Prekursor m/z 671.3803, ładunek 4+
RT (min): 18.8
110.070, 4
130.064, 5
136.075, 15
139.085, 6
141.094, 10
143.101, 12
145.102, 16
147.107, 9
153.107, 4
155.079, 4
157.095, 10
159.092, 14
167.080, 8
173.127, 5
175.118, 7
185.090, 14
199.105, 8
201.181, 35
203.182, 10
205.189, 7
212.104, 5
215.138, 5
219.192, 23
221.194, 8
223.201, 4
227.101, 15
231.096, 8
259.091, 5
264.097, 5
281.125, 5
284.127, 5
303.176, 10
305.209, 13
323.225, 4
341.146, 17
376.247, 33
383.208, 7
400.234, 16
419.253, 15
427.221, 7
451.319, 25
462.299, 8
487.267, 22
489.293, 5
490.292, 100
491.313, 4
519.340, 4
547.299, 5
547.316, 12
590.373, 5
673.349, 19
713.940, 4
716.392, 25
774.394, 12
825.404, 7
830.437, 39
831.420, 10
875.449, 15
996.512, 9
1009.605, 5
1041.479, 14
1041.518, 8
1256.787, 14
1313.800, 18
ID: (+304.21)-ANPENPSIELGPEFK(+304.21)K(+304.21) (0.99)
Mods: an iTRAQ 8-plex tag on the N-terminus, an iTRAQ 8-plex tag on K15 and an iTRAQ 8-plex tag on K16; Monoisotopic mass: 2681.5156 Da; Share of listed intensity explained: 38%; Cleavages seen: 8 of 15; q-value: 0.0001
Annotated peaks: 490.292 b2, 830.437 b5, 376.247 b1, 451.319 y1, 716.392 b4, 1313.800 y6, 341.146 int NPE, 1256.787 y5, 996.512 b7-H2O, 462.299 a2, 427.221 int PSIE, 284.127 int GPE, 713.940 y7 2+
Apparently also in the isolation window: (+304.21)-NQYDTDVTTWSPAGR [z=3] - 175.118 y1, 303.176 y3, 400.234 y4, 547.316 b2, 774.394 y7, 825.404 b4, 1041.479 b6

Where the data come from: This sample is of Arachis hypogaea origin. Conditions of this sample: run type: fraction series; material: shell; extract: high-pH reversed-phase peptide fraction; itraq channels: mixed treatment conditions. The peptides result from digestion with trypsin. Recorded on TripleTOF 5600.